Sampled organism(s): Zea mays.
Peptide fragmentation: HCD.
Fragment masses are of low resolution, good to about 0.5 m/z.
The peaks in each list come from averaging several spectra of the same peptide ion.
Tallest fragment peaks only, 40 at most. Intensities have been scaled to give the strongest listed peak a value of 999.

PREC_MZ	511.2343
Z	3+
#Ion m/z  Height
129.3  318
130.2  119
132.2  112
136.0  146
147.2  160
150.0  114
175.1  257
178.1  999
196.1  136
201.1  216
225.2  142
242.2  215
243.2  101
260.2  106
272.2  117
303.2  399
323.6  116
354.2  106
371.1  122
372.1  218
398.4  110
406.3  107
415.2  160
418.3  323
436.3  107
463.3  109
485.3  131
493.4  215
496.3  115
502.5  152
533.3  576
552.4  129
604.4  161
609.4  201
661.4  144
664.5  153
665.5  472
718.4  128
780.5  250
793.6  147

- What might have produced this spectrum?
  SFHLSAGGGGGADDGAR, 0.99

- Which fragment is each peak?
  175.1  y(1)
303.2  y(3)
418.3  y(4)
533.3  y(5)
604.4  y(6)
661.4  y(7)
718.4  y(8)
372.1  b(3)
485.3  b(4)
354.2  b(3)-H2O
436.3  b(10)²⁺ or y(11)-H2O²⁺

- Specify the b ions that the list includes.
  b3 and b4.